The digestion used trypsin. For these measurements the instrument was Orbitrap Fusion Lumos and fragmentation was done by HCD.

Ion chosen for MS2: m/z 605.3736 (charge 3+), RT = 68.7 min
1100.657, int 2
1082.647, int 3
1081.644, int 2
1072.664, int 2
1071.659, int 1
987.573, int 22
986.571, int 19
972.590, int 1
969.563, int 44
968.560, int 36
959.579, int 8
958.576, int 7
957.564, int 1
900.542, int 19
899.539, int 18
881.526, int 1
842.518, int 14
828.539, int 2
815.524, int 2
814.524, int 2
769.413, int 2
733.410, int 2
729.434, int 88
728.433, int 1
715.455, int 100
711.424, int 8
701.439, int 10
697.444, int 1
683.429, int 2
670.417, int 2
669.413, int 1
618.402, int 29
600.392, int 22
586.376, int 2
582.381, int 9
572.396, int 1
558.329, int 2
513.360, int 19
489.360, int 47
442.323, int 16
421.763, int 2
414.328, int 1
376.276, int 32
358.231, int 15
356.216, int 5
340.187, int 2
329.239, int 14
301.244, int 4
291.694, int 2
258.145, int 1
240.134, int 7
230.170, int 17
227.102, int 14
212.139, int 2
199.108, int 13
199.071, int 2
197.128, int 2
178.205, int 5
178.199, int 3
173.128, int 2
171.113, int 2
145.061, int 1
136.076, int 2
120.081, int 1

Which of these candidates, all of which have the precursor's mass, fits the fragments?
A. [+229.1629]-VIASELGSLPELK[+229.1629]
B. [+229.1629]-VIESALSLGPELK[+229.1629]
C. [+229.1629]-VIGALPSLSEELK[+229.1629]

Candidate A: [+229.1629]-VIASELGSLPELK[+229.1629]. Matched b and y ions: 15 for A, 10 for B and 5 for C.

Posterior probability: 99%
Fragment ions: 145.06 internal GS; 171.11 internal LG; 199.11 internal PE-CO; 227.10 internal PE; 230.17 tag ion; 240.13 internal LGS-H2O; 258.15 internal LGS; 301.24 a1; 329.24 b1; 340.19 internal LPE; 358.23 y4++; 376.28 y1; 414.33 a2; 442.32 b2; 489.36 y2; 513.36 b3; 572.40 a4; 582.38 b4-H2O; 600.39 b4; 618.40 y3; 697.44 y4-H2O; 701.44 a5; 711.42 b5-H2O; 715.46 y4; 729.43 b5; 814.52 a6; 828.54 y5; 842.52 b6; 881.53 b7-H2O; 899.54 b7; 900.54 b7 M+1; 958.58 a8; 968.56 b8-H2O; 969.56 b8-H2O M+1; 972.59 y7; 986.57 b8; 987.57 b8 M+1; 1081.64 b9-H2O; 1082.65 b9-H2O M+1